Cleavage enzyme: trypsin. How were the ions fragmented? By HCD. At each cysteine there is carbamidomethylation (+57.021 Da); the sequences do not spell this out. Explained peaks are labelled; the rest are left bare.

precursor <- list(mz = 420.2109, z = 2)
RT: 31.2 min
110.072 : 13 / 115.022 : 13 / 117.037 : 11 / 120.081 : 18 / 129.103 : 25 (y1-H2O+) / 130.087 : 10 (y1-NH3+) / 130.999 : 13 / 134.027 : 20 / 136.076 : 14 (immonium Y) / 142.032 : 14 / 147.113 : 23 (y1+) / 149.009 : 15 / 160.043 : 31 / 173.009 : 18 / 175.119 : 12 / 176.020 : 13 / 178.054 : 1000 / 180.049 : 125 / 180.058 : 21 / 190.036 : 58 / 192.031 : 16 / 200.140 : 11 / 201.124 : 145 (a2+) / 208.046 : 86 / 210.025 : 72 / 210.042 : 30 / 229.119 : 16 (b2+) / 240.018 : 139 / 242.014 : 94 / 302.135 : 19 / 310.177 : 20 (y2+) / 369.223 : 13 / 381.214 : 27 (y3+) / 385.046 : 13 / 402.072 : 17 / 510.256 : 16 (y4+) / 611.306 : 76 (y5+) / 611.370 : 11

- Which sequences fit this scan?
  DLTEAYK
Reliability: 0.99

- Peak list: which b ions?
  b2.

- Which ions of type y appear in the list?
  y1, y2, y3, y4 and y5.

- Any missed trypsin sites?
  Zero missed sites.